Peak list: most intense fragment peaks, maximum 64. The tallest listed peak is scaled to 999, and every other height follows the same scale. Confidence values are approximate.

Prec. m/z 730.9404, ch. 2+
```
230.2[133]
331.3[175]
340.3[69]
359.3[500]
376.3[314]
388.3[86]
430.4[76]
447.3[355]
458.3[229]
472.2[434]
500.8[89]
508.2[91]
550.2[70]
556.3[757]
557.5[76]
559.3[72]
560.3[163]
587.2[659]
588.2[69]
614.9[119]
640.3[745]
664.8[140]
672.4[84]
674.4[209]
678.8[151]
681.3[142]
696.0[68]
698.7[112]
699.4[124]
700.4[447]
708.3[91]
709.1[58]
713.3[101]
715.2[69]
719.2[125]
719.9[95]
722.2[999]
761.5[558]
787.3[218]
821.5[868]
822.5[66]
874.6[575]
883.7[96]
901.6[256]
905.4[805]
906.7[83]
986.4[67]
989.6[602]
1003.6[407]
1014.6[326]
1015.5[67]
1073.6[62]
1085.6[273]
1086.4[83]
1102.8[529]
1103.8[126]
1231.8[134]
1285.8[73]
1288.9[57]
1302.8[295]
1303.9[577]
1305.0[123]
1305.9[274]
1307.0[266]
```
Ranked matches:
1. [TMT6plex]-EVELSNLAK[TMT6plex] 99%
Modified residues: a TMT 6/10/11-plex tag on the N-terminus and a TMT 6/10/11-plex tag on K9 | Elemental formula: C59[13C]8H115N13[15N]2O20 | Calculated mass: 1459.8652 Da | Error: +0.7 ppm | Matched intensity: 47% | Bonds covered: 8 of 8 | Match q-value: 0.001 | Source protein: Uncharacterized protein (PAPYR_629, A0ABQ8UZ27) | Residues: 3657-3665 | Organism: Paratrimastix pyriformis | Observed mass: 1459.866 Da | Residues the ladder does not order: none
Annotation:
331.3 a1
359.3 b1
376.3 y1
447.3 y2
458.3 b2
559.3 a3
560.3 y3
587.2 b3
588.2 b3 isotope
674.4 y4
700.4 b4
722.2 precursor-H2O++
761.5 y5
787.3 b5
874.6 y6
901.6 b6
1003.6 y7
1014.6 b7
1015.5 b7 isotope
1085.6 b8
1086.4 b8 isotope
1102.8 y8
1103.8 y8 isotope

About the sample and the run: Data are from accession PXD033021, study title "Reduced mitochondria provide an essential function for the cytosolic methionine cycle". The sample was taken from Paratrimastix pyriformis. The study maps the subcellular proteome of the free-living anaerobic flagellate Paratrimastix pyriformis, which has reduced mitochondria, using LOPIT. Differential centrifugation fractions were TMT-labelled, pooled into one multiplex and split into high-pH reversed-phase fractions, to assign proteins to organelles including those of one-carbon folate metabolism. The sample: material: cells; tmt channels: differential centrifugation subcellular fractions (LOPIT). Digested with trypsin. Acquisition details: instrument Orbitrap Fusion, fragmentation CID. MS2 resolution: low (0.5 m/z tolerance).